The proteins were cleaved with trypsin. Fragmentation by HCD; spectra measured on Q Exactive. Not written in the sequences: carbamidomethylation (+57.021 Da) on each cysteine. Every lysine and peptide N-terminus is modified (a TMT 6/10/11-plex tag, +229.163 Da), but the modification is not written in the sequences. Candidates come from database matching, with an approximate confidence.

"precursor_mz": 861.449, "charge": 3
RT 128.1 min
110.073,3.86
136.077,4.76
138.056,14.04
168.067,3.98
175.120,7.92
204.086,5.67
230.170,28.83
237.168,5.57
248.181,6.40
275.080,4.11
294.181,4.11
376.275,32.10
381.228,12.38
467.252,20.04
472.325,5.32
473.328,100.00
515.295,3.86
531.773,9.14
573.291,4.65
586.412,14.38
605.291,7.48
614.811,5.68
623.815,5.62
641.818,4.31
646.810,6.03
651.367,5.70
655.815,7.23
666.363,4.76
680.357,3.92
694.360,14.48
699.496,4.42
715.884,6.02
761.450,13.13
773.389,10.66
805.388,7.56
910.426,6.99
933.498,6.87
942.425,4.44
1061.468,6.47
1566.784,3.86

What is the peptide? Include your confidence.
RFLDGDEM[Oxidation]TLADCNLLPK (prob. 0.99)

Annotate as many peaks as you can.
230.170	tag ion
237.168	y2++
275.080	int. CN
376.275	y1
381.228	b4++
467.252	b6++
473.328	y2
531.773	b7++
586.412	y3
605.291	b8++
646.810	b9-H2O++
655.815	b9++
699.496	y4
761.450	b4
805.388	b12++
933.498	b6
942.425	b14++

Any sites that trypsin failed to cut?
Yes, 1; the enzyme did not cut after R1.

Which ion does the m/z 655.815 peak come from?
m/z: 655.815 | Ion: b9++ | Description: the first 9 residues (RFLDGDEMT), charge 2+

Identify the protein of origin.
Chloride intracellular channel protein 4 (Clic4, Q9QYB1), residues 177 to 194.